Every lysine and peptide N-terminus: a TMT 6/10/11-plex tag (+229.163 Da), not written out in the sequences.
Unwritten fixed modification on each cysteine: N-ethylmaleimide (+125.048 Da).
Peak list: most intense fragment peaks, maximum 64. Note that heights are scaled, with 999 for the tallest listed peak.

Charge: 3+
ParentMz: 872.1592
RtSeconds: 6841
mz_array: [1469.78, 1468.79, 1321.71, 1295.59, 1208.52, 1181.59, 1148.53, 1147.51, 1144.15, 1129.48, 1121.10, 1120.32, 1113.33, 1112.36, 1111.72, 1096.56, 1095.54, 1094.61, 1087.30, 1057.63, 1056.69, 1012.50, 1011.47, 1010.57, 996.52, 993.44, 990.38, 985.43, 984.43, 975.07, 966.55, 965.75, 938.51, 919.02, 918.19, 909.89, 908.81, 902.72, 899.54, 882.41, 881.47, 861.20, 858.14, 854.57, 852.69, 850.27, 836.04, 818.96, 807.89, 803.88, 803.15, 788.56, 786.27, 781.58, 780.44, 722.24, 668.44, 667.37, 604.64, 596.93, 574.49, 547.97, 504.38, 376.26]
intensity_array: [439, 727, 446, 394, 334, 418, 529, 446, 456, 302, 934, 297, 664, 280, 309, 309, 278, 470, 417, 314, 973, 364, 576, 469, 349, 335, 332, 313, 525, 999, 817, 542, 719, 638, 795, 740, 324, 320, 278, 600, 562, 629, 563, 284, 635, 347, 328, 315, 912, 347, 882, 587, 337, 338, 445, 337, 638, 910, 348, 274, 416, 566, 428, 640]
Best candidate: VNPCIGGVILFHETLYQK (99%)
Mods: only the fixed ones
Theoretical neutral mass: 2613.4395 Da
Error: +6.2 ppm
Explained intensity: 24%
Fragment annotation:
376.26 y1 +K
504.38 y2 +Q
667.37 y3 +Y
780.44 y4 +L
1010.57 y6 +ET
1147.51 y7 +H
938.51 b6
1094.61 b8 +GV
604.64 b9++ +I
803.15 b12++ +LFH
918.19 b14++ +ET
1120.32 b17++ +LYQ
881.47 y5 or b5
1095.54 b8 13C

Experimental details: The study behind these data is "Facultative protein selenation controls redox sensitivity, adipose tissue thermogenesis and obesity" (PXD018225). The sample comes from Mus musculus. Digestion was done with trypsin. Fragmentation was carried out by CID, with LTQ Orbitrap Velos as the instrument. Fragment tolerance: 0.5 m/z.